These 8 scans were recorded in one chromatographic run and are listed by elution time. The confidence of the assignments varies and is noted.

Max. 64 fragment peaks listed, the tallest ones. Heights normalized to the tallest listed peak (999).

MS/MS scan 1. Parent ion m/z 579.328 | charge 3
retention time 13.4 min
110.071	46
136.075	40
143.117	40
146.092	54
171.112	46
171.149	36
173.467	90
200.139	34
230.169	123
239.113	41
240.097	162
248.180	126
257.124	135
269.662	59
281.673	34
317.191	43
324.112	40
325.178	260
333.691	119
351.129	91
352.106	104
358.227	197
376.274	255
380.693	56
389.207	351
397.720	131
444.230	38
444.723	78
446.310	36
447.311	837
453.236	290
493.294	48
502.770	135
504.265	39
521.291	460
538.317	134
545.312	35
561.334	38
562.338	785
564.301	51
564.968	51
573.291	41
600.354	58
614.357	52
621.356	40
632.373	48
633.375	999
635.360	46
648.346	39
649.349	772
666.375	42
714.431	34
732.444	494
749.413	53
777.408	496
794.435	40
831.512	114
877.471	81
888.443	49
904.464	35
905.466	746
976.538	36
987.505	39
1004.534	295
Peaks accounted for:
| m/z | ion |
|---|---|
| 376.27 | y1 |
| 447.31 | y2 |
| 562.34 | y3 |
| 281.67 | y3 2+ |
| 633.38 | y4 |
| 317.19 | y4 2+ |
| 732.44 | y5 |
| 831.51 | y6 |
| 358.23 | b1 |
| 521.29 | b2 |
| 649.35 | b3 |
| 777.41 | b4 |
| 905.47 | b5 |
| 1004.53 | b6 |
| 545.31 | y3-NH3 |
| 504.27 | b2-NH3 |
| 888.44 | b5-NH3 |
| 987.51 | b6-NH3 |
| 493.29 | a2 |
| 621.36 | a3 |
| 749.41 | a4 |
| 877.47 | a5 |
| 976.54 | a6 |
| 143.12 | internal-VA-CO |
| 171.11 | internal-VA |
| 257.12 | internal-QQ |
| 136.08 | immonium Y |
| 230.17 | cleaved tag |
Ranking:
1) [+229.1629]-QYQQQVVAN[+0.9840]AK[+229.1629] | 0.99
Theoretical neutral mass: 1734.9670 Da; Species: Chaetomium thermophilum; Neutral mass: 1734.962 Da

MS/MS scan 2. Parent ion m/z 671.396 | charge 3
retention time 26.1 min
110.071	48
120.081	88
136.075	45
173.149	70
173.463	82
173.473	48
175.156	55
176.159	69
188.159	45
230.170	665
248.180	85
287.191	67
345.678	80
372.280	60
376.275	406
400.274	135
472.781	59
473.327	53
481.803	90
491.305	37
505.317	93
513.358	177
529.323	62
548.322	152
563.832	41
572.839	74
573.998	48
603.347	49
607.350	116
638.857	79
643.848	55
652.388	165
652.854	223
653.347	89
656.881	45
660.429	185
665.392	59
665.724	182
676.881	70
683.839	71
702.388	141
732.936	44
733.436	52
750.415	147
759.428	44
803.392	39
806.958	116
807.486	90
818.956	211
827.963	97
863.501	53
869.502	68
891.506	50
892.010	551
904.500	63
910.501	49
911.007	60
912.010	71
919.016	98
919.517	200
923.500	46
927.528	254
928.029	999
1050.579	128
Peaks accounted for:
| m/z | ion |
|---|---|
| 376.28 | y1 |
| 548.32 | y2 |
| 481.80 | y4 2+ |
| 603.35 | y6 2+ |
| 676.88 | y7 2+ |
| 750.42 | y8 2+ |
| 806.96 | y9 2+ |
| 863.50 | y10 2+ |
| 287.19 | b1 |
| 400.27 | b2 |
| 513.36 | b3 |
| 660.43 | b4 |
| 1050.58 | b7 |
| 732.94 | b9 2+ |
| 818.96 | b10 2+ |
| 372.28 | a2 |
| 665.39 | precursor-H2O 3+ |
| 665.72 | precursor-NH3 3+ |
| 120.08 | immonium F |
| 230.17 | cleaved tag |
| 733.44 | b9 2+ iso1 |
Ranking:
1) [+229.1629]-GLLFFNEK[+229.1629]GD[+57.0215]K[+229.1629] | 0.70
Neutral mass: 2011.166 Da

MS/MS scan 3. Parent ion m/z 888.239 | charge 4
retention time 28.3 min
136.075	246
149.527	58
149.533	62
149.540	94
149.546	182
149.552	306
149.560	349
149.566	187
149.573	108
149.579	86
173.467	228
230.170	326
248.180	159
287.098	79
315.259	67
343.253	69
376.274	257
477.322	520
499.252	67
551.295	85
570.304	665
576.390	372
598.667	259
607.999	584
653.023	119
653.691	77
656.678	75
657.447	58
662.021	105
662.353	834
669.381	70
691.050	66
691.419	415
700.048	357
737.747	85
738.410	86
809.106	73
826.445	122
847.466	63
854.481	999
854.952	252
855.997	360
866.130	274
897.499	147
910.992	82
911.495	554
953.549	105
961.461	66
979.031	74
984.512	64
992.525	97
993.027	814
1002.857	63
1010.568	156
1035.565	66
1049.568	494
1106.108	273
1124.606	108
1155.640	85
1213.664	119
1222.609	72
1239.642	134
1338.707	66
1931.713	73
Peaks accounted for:
| m/z | ion |
|---|---|
| 376.27 | y1 |
| 477.32 | y2 |
| 576.39 | y3 |
| 691.42 | y4 |
| 854.48 | y5 |
| 953.55 | y6 |
| 1010.57 | y7 |
| 1124.61 | y8 |
| 1239.64 | y9 |
| 1338.71 | y10 |
| 669.38 | b8 2+ |
| 826.45 | b11 2+ |
| 551.30 | b11 3+ |
| 854.95 | b12 2+ |
| 570.30 | b12 3+ |
| 911.50 | b13 2+ |
| 608.00 | b13 3+ |
| 993.03 | b14 2+ |
| 662.35 | b14 3+ |
| 1049.57 | b15 2+ |
| 700.05 | b15 3+ |
| 1106.11 | b16 2+ |
| 737.75 | b16 3+ |
| 1155.64 | b17 2+ |
| 809.11 | b18 3+ |
| 866.13 | b20 3+ |
| 1222.61 | y9-NH3 |
| 847.47 | b6-H2O |
| 984.51 | b14-NH3 2+ |
| 287.10 | internal-DNG |
| 738.41 | internal-QHK[+229.1629]D |
| 136.08 | immonium Y |
| 230.17 | cleaved tag |
Ranking:
1) [+229.1629]-AEVAQHK[+229.1629]DEANGIYIIVDNGVYDVTK[+229.1629] with an M+1 precursor | 0.90
Theoretical neutral mass: 3547.9131 Da; Species: Chaetomium thermophilum; Neutral mass: 3548.927 Da (M+1 peak)

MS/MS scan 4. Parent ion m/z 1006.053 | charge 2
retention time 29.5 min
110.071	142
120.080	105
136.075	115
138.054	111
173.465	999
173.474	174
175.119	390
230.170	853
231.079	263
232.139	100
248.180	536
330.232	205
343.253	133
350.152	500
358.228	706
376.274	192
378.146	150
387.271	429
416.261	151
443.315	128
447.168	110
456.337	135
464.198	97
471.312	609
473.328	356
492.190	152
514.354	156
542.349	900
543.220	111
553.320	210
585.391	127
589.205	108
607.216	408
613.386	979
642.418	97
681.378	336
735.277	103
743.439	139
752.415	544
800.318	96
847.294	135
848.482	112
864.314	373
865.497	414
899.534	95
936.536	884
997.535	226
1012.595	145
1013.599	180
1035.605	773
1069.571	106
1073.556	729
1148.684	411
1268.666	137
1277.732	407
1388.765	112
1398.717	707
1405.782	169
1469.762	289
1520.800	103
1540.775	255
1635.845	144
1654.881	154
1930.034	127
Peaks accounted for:
| m/z | ion |
|---|---|
| 175.12 | y1 |
| 387.27 | y3 |
| 743.44 | y6 |
| 1073.56 | y9 |
| 1398.72 | y12 |
| 1469.76 | y13 |
| 358.23 | b1 |
| 471.31 | b2 |
| 542.35 | b3 |
| 613.39 | b4 |
| 1268.67 | b10 |
| 330.23 | a1 |
| 443.32 | a2 |
| 514.35 | a3 |
| 585.39 | a4 |
| 997.54 | precursor-NH3 2+ |
| 230.17 | cleaved tag |
Ranking:
1) [+229.1629]-QLAAPLDSQN[+0.9840]LQDLVR | 0.80
2) [+229.1629]-QLAAPLDSQ[+0.9840]NLQDLVR | 0.15
Too few site-determining ions to place the modification firmly.
Species: Chaetomium thermophilum; Neutral mass: 2010.091 Da

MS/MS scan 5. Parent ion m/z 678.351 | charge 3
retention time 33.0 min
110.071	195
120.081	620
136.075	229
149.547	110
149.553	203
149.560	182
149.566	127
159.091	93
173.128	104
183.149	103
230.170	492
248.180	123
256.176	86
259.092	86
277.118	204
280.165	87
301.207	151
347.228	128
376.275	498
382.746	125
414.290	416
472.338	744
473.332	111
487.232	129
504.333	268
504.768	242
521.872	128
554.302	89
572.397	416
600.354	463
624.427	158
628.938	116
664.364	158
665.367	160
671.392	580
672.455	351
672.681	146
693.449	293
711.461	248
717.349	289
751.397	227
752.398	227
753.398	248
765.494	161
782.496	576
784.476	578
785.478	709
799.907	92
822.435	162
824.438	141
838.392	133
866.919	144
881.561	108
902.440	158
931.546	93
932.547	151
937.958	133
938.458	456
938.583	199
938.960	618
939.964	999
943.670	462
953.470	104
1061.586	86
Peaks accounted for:
| m/z | ion |
|---|---|
| 376.28 | y1 |
| 504.33 | y2 |
| 664.36 | y3 |
| 751.40 | y4 |
| 822.44 | y5 |
| 487.23 | y6 2+ |
| 717.35 | y10 2+ |
| 866.92 | y13 2+ |
| 301.21 | b1 |
| 600.35 | b4 |
| 671.39 | b5 |
| 784.48 | b6 |
| 931.55 | b7 |
| 672.68 | precursor-NH3 3+ |
| 120.08 | immonium F |
| 230.17 | cleaved tag |
Ranking:
1) [+229.1629]-AALDAIFEEASC[+57.0215]QK[+229.1629] with a sodium ion in place of a proton (+21.982 Da) (unlocalised) | 0.90
Species: Chaetomium thermophilum; Neutral mass: 2032.031 Da

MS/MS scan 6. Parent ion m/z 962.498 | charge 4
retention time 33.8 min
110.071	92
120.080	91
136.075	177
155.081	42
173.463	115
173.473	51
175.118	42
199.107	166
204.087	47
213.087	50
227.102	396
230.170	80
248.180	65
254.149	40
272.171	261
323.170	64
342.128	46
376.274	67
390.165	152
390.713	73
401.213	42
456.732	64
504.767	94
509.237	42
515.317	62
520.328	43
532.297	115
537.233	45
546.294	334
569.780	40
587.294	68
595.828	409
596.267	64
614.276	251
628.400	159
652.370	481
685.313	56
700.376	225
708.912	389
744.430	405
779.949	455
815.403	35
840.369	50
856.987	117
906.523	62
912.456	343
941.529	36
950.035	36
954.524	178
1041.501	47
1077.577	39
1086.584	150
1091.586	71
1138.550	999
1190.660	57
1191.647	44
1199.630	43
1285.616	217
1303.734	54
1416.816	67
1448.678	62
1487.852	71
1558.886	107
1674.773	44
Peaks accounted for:
| m/z | ion |
|---|---|
| 175.12 | y1 |
| 272.17 | y2 |
| 401.21 | y3 |
| 587.29 | y4 |
| 700.38 | y5 |
| 815.40 | y6 |
| 912.46 | y7 |
| 456.73 | y7 2+ |
| 1041.50 | y8 |
| 1138.55 | y9 |
| 569.78 | y9 2+ |
| 1285.62 | y10 |
| 1448.68 | y11 |
| 1674.77 | y13 |
| 515.32 | b2 |
| 628.40 | b3 |
| 954.52 | b6 |
| 1091.59 | b7 |
| 546.29 | b7 2+ |
| 1190.66 | b8 |
| 595.83 | b8 2+ |
| 1303.73 | b9 |
| 652.37 | b9 2+ |
| 1416.82 | b10 |
| 708.91 | b10 2+ |
| 1487.85 | b11 |
| 744.43 | b11 2+ |
| 1558.89 | b12 |
| 779.95 | b12 2+ |
| 856.99 | b14 2+ |
| 906.52 | b15 2+ |
| 950.04 | b16 2+ |
| 1086.58 | b19 2+ |
| 1199.63 | b21 2+ |
| 941.53 | b16-NH3 2+ |
| 1077.58 | b19-H2O 2+ |
| 155.08 | internal-PG |
| 199.11 | internal-PE-CO |
| 213.09 | internal-DP |
| 227.10 | internal-PE |
| 254.15 | internal-PGV |
| 342.13 | internal-DPE |
| 390.17 | internal-PEY |
| 537.23 | internal-PEYF |
| 110.07 | immonium H |
| 120.08 | immonium F |
| 136.08 | immonium Y |
| 230.17 | cleaved tag |
Ranking:
1) [+229.1629]-WVIPNDHVLLAAPGVSASDPEYFPEPDLWEPR with an M+1 precursor | 0.90
Theoretical neutral mass: 3844.9304 Da; Species: Chaetomium thermophilum; Neutral mass: 3845.963 Da (M+1 peak)

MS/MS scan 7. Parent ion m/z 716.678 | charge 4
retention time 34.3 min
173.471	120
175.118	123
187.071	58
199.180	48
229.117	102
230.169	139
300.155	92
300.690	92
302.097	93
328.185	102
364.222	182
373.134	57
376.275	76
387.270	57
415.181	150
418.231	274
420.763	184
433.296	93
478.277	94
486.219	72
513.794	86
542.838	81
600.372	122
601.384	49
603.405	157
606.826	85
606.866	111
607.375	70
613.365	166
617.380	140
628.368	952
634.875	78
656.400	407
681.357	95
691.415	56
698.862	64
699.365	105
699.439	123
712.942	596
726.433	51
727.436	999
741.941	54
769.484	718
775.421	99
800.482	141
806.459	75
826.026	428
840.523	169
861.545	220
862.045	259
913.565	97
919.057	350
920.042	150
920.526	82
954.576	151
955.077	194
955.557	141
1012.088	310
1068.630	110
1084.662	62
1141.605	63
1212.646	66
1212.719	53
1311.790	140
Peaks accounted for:
| m/z | ion |
|---|---|
| 175.12 | y1 |
| 387.27 | y3 |
| 613.37 | y5 |
| 1084.66 | y7 |
| 542.84 | y7 2+ |
| 1212.72 | y8 |
| 606.87 | y8 2+ |
| 1311.79 | y9 |
| 656.40 | y9 2+ |
| 712.94 | y10 2+ |
| 769.48 | y11 2+ |
| 826.03 | y12 2+ |
| 861.55 | y13 2+ |
| 919.06 | y14 2+ |
| 954.58 | y15 2+ |
| 1012.09 | y16 2+ |
| 1068.63 | y17 2+ |
| 418.23 | b2 |
| 628.37 | b4 |
| 727.44 | b5 |
| 840.52 | b6 |
| 1141.61 | b9 |
| 1212.65 | b10 |
| 600.37 | a4 |
| 699.44 | a5 |
| 187.07 | internal-DA |
| 229.12 | internal-LD |
| 300.16 | internal-LDA |
| 302.10 | internal-DAD |
| 328.19 | internal-VLD |
| 373.13 | internal-DADA |
| 415.18 | internal-LDAD |
| 230.17 | cleaved tag |
| 862.05 | y13 2+ iso1 |
| 955.08 | y15 2+ iso1 |
Ranking:
1) [+229.1629]-GMPIVLDADALLIVQNK[+229.1629]PELVR with an M+1 precursor | 0.99
Theoretical neutral mass: 2861.6818 Da; Species: Chaetomium thermophilum; Neutral mass: 2862.683 Da (M+1 peak)

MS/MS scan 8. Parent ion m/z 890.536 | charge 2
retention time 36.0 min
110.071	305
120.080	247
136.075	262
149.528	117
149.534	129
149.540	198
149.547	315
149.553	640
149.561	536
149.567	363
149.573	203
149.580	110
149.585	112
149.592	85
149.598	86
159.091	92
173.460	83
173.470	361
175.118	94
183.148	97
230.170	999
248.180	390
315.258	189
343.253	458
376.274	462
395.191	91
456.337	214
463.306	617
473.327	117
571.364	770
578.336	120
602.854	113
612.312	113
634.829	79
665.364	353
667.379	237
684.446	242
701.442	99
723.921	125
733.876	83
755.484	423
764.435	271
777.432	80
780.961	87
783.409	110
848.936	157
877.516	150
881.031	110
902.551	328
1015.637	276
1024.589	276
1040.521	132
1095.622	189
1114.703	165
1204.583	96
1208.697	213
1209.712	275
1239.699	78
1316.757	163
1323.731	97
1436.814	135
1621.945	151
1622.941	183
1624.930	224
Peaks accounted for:
| m/z | ion |
|---|---|
| 376.27 | y1 |
| 463.31 | y2 |
| 578.34 | y3 |
| 665.36 | y4 |
| 764.44 | y5 |
| 877.52 | y6 |
| 1024.59 | y7 |
| 1095.62 | y8 |
| 1208.70 | y9 |
| 1323.73 | y10 |
| 1436.81 | y11 |
| 343.25 | b1 |
| 456.34 | b2 |
| 571.36 | b3 |
| 684.45 | b4 |
| 755.48 | b5 |
| 902.55 | b6 |
| 1015.64 | b7 |
| 1114.70 | b8 |
| 1316.76 | b10 |
| 315.26 | a1 |
| 881.03 | precursor-H2O 2+ |
| 120.08 | immonium F |
| 230.17 | cleaved tag |
Ranking:
1) [+229.1629]-LIDLAFLVSDSK[+229.1629] with an M+1 precursor | 0.99
Theoretical neutral mass: 1778.0595 Da; Species: Chaetomium thermophilum; Neutral mass: 1779.057 Da (M+1 peak)

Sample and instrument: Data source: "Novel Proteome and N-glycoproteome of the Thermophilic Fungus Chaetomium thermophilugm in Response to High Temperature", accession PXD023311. Sample: Thermochaetoides thermophila. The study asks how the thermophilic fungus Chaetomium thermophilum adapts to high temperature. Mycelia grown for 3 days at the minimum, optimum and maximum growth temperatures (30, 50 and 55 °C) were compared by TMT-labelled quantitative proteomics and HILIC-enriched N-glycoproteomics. Sample conditions: strain: CGMCC 3.17990; material: mycelium; medium: CCM medium; time: 3 days growth; temperature: 30, 50 and 55 °C mixed in one TMT set; fraction: 16. The proteins underwent trypsin digestion. Acquired on Q Exactive Plus with HCD.